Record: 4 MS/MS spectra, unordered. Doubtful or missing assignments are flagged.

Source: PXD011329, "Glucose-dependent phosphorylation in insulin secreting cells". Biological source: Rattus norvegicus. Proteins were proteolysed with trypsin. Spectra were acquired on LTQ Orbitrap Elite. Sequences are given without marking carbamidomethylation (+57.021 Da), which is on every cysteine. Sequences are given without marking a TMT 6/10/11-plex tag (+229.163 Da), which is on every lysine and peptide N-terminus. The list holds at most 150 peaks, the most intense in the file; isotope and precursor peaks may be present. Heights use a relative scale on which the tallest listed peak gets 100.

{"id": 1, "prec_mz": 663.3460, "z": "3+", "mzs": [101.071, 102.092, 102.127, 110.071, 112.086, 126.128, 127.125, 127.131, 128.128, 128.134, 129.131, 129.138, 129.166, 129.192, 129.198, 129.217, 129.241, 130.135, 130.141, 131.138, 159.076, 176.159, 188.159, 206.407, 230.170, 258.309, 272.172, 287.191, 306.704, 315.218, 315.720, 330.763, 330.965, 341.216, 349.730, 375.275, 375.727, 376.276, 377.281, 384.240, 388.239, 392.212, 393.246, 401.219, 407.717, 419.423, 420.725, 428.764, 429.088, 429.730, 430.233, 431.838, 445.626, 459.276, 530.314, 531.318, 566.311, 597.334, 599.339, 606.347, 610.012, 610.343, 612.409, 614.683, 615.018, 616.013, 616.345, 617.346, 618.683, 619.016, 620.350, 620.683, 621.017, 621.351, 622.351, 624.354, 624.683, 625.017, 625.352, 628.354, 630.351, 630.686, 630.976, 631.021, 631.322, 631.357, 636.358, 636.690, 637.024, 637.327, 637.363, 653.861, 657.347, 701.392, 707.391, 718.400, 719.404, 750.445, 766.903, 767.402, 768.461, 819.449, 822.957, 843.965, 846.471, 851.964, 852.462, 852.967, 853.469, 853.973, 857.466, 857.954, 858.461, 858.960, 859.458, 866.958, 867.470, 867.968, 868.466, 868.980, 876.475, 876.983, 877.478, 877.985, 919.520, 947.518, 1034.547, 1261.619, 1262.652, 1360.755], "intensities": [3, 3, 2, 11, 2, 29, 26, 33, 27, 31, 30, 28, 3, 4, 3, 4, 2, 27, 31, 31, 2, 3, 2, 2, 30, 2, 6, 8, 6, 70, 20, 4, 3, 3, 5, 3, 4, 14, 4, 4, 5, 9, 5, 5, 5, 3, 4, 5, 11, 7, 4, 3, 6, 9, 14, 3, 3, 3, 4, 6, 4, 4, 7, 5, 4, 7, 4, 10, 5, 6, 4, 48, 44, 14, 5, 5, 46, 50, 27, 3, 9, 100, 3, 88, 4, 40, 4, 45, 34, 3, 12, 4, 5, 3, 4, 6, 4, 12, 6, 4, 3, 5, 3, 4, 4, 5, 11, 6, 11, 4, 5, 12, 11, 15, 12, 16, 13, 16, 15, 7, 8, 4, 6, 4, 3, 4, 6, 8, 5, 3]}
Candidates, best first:
1) GTAASTTGASASS[Phospho]PRK - 98%
Formula: C73[13C]8H141N22[15N]2O31P
Calculated mass: 1987.0141 Da
Matched intensity: 51%
Precursor neutral mass: 1987.016 Da
Explained peaks:
  112.086 R-17 immonium
  126.128 reporter
  127.125 reporter
  127.131 reporter
  128.128 reporter
  128.134 reporter
  129.131 reporter
  129.138 reporter
  130.135 reporter
  130.141 reporter
  131.138 reporter
  230.170 cleaved tag
  287.191 b1
  306.704 y3-17(2+)
  315.218 y3(2+)
  315.720 y3(2+) M+1
  349.730 y4-98(2+)
  376.276 y1
  377.281 y1 M+1
  388.239 b2
  393.246 y5-98(2+)
  428.764 y6-98(2+)
  459.276 b3
  530.314 b4
  531.318 b4 M+1
  599.339 b5-18
  612.409 y3-17
  617.346 b5
  630.686 precursor-98(3+)
  631.021 precursor-98(3+) M+1
  631.357 precursor-98(3+) M+2
  657.347 precursor-18(3+)
  718.400 b6
  719.404 b6 M+1
  819.449 b7
  876.475 b8
  877.478 b8 M+1
  1034.547 b10
  1261.619 b13-98
  1360.755 y12-98

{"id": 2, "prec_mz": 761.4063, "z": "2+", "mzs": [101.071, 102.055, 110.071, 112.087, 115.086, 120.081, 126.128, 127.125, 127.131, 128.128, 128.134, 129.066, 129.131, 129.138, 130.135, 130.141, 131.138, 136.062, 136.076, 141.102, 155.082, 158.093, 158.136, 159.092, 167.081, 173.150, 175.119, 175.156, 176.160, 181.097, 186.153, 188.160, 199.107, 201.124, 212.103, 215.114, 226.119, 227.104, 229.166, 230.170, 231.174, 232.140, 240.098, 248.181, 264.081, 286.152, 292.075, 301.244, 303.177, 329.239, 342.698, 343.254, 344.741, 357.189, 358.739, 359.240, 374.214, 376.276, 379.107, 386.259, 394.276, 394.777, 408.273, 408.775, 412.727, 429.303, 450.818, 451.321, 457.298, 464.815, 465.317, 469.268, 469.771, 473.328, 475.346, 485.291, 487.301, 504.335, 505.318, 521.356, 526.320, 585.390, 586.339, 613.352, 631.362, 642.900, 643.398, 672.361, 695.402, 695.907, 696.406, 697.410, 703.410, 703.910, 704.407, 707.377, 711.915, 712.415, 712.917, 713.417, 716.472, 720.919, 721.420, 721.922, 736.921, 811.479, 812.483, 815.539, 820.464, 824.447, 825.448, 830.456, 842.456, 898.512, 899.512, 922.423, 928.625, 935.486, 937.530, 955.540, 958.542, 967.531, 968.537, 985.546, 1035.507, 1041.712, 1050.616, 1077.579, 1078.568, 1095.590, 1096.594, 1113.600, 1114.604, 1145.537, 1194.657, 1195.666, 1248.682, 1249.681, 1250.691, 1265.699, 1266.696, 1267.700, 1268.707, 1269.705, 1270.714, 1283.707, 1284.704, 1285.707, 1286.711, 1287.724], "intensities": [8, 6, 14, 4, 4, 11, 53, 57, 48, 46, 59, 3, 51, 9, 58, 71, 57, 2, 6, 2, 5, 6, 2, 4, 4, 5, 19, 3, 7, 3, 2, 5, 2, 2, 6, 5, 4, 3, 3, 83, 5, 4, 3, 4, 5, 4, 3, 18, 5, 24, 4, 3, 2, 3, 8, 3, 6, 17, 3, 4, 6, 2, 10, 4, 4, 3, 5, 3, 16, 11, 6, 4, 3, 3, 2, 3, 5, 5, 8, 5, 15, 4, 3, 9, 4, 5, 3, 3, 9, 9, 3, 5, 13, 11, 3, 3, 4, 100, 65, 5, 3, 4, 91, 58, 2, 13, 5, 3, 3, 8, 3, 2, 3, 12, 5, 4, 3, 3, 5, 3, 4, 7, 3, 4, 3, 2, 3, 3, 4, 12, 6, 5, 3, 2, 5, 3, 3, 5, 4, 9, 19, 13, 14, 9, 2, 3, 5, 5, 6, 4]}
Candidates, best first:
1) VQS[Phospho]SPNLLAAGR - 98%
Formula: C59[13C]4H110N18[15N]O22P
Calculated mass: 1520.7915 Da
Matched intensity: 61%
Protein's organism: Rattus norvegicus
Precursor neutral mass: 1520.798 Da
Explained peaks:
  101.071 Q immonium
  112.087 R-17 immonium
  126.128 reporter
  127.125 reporter
  127.131 reporter
  128.128 reporter
  128.134 reporter
  129.131 reporter
  129.138 reporter
  130.135 reporter
  130.141 reporter
  131.138 reporter
  158.093 y1-17
  175.119 y1
  215.114 y2-17
  230.170 cleaved tag
  231.174 cleaved tag M+1
  232.140 y2
  286.152 y3-17
  301.244 a1
  303.177 y3
  329.239 b1
  357.189 y4-17
  374.214 y4
  429.303 a2
  457.298 b2
  487.301 y5
  526.320 b3-98
  613.352 b4-98
  712.415 precursor-98(2+)
  712.917 precursor-98(2+) M+1
  713.417 precursor-98(2+) M+2
  811.479 y8
  812.483 y8 M+1
  824.447 b6-98
  825.448 b6-98 M+1
  898.512 y9
  899.512 y9 M+1
  922.423 b6
  937.530 b7-98
  967.531 y10-98
  968.537 y10-98 M+1
  1035.507 b7
  1050.616 b8-98
  1095.590 y11-98
  1096.594 y11-98 M+1

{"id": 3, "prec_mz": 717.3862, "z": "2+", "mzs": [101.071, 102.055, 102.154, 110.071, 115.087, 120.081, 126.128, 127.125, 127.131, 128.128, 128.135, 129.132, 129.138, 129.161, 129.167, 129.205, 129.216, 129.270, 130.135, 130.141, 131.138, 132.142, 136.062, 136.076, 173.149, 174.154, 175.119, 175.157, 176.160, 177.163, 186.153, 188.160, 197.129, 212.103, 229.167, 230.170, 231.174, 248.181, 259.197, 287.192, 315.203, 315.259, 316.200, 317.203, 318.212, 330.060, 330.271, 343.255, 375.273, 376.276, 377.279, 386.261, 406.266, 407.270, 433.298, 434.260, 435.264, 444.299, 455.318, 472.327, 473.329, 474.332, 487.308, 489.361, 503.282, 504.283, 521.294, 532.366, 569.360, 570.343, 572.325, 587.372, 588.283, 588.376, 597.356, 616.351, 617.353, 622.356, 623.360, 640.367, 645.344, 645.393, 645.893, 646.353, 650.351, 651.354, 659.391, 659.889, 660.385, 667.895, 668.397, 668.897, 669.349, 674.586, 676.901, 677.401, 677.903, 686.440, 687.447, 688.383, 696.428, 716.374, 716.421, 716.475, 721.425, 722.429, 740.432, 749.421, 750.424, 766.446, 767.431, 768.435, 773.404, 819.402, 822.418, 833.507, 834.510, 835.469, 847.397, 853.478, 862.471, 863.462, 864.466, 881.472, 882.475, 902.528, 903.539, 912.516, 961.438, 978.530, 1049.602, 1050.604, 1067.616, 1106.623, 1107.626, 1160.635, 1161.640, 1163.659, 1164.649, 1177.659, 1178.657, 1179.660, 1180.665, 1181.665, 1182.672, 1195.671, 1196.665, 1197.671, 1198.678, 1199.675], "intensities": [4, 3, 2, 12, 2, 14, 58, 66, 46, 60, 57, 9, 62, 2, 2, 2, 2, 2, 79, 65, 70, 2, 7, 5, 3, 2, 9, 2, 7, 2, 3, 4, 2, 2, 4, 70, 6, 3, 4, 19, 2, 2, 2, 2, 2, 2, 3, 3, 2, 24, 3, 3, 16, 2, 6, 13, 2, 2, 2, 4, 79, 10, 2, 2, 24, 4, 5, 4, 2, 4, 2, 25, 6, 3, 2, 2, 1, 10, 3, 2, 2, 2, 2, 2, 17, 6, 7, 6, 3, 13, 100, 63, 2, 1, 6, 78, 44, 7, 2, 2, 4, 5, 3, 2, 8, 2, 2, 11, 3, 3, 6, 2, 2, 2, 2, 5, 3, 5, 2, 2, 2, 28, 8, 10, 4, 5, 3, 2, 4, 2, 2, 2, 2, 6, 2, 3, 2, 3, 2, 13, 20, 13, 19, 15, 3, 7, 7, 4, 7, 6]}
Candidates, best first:
1) GFS[Phospho]FVNPK - 99%
Formula: C59[13C]8H103N12[15N]2O18P
Calculated mass: 1432.7521 Da
Matched intensity: 69%
Protein's organism: Rattus norvegicus
Precursor neutral mass: 1432.758 Da
Explained peaks:
  120.081 F immonium
  126.128 reporter
  127.125 reporter
  127.131 reporter
  128.128 reporter
  128.135 reporter
  129.132 reporter
  129.138 reporter
  130.135 reporter
  130.141 reporter
  131.138 reporter
  132.142 reporter M+1
  212.103 int. NP
  230.170 cleaved tag
  231.174 cleaved tag M+1
  259.197 a1
  287.192 b1
  376.276 y1
  377.279 y1 M+1
  406.266 a2
  407.270 a2 M+1
  434.260 b2
  435.264 b2 M+1
  455.318 y2-18
  473.329 y2
  474.332 y2 M+1
  503.282 b3-98
  504.283 b3-98 M+1
  569.360 y3-18
  570.343 y3-17
  587.372 y3
  588.376 y3 M+1
  650.351 b4-98
  651.354 b4-98 M+1
  668.397 precursor-98(2+)
  668.897 precursor-98(2+) M+1
  686.440 y4
  687.447 y4 M+1
  749.421 b5-98
  750.424 b5-98 M+1
  819.402 a5
  833.507 y5
  834.510 y5 M+1
  847.397 b5
  863.462 b6-98
  864.466 b6-98 M+1
  902.528 y6-98
  903.539 y6-98 M+1
  961.438 b6
  1049.602 y7-98
  1050.604 y7-98 M+1

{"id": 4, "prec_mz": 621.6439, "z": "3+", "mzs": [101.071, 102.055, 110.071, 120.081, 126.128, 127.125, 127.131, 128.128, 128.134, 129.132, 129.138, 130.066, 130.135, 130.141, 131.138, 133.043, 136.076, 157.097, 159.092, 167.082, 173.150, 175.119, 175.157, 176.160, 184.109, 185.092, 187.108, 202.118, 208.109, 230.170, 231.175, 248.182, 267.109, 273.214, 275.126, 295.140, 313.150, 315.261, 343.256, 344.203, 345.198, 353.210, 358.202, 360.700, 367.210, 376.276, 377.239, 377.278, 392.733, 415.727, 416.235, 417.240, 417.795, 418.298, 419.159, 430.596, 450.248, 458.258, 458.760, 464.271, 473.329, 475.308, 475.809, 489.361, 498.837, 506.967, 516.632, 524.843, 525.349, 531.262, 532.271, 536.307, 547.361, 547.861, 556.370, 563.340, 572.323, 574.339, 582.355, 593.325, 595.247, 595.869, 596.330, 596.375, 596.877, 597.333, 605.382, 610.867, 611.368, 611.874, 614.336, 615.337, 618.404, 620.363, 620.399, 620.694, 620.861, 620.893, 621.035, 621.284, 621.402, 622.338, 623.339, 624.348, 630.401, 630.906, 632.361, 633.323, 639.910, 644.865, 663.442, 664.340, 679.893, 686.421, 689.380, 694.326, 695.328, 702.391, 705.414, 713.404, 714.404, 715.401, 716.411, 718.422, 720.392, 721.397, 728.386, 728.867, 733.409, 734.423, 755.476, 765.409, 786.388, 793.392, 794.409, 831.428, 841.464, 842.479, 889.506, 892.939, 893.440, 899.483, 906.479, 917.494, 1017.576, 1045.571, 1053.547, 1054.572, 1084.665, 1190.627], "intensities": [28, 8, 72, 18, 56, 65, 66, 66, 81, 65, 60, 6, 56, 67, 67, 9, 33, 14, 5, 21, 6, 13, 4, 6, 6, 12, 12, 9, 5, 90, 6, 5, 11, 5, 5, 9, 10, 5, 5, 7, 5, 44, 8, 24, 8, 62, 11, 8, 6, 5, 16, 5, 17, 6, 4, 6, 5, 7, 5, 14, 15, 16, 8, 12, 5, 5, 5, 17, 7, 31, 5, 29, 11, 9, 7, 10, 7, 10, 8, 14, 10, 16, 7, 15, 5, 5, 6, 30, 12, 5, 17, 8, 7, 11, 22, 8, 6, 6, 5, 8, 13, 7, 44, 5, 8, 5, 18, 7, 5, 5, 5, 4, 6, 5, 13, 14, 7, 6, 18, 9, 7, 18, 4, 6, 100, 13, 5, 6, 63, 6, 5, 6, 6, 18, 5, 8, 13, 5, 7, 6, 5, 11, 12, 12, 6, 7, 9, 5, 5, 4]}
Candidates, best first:
1) FSVS[Phospho]TPSQPSCK - 65%
2) FSVST[Phospho]PSQPSCK - 35%
The site of the modification is ambiguous.
Protein's organism: Rattus norvegicus
Precursor neutral mass: 1861.910 Da
Explained peaks under the best match:
  101.071 Q immonium
  120.081 F immonium
  126.128 reporter
  127.125 reporter
  127.131 reporter
  128.128 reporter
  128.134 reporter
  129.132 reporter
  129.138 reporter
  130.135 reporter
  130.141 reporter
  131.138 reporter
  133.043 C(cam) immonium
  230.170 cleaved tag
  231.175 cleaved tag M+1
  295.140 int. PSQ-18
  313.150 int. PSQ
  360.700 y4(2+)
  376.276 y1
  377.239 b1
  377.278 y1 M+1
  415.727 y5-18(2+)
  464.271 b2
  536.307 y2
  563.340 b3
  623.339 y3
  624.348 y3 M+1
  632.361 b4-98
  720.392 y4
  721.397 y4 M+1
  733.409 b5-98
  831.428 y5-17
  917.494 b7-98